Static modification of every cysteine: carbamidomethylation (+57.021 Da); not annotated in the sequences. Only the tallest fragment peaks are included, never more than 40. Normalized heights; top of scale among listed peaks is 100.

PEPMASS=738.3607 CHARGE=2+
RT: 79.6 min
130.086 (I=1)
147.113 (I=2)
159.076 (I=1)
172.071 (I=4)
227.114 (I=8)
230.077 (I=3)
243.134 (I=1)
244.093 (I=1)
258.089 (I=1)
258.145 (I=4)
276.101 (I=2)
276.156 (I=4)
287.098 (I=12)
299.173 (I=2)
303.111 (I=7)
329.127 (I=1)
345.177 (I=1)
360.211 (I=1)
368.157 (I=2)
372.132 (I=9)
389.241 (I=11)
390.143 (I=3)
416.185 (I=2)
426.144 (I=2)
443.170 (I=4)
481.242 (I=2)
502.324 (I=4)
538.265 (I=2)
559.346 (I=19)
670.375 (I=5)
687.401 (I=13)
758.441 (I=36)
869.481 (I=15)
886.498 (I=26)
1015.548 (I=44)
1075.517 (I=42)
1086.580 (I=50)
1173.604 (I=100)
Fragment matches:
| m/z | ion |
|---|---|
| 147.113 | y(1) |
| 276.156 | y(2) |
| 389.241 | y(3) |
| 502.324 | y(4) |
| 559.346 | y(5) |
| 687.401 | y(6) |
| 758.441 | y(7) |
| 886.498 | y(8) |
| 1015.548 | y(9) |
| 1086.580 | y(10) |
| 1173.604 | y(11) |
| 172.071 | b(2) |
| 303.111 | b(3) |
| 390.143 | b(4) |
| 130.086 | y(1)-NH3 |
| 258.145 | y(2)-H2O |
| 670.375 | y(6)-NH3 |
| 869.481 | y(8)-NH3 |
| 372.132 | b(4)-H2O |
| 443.170 | b(5)-H2O |
| 159.076 | SA internal |
| 243.134 | LE internal |
| 258.089 | GMS-H2O internal |
| 276.101 | GMS internal |
| 299.173 | QGL internal |
Likeliest peptide: [+43.0058]-AGMSAEQAQGLLEK
How sure: high, 85%
Modified residues: carbamylation on the N-terminus | Chemical formula: C60H102N18O23S | Precursor error: -1.2 ppm | Bonds covered: 12 of 13 | Source protein: Glutathione S-transferase kappa 1 (GSTK1, Q9Y2Q3) | Location: 145-158 | Protein's organism: Homo sapiens

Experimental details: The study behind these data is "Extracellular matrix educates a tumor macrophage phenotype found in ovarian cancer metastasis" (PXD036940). The material is from Homo sapiens. Sample conditions: clinical group: ovarian cancer metastasis; extract: ECM enrichment, urea solubilization, trypsin digest. The proteins were cleaved with trypsin. Acquisition instrument: Q Exactive.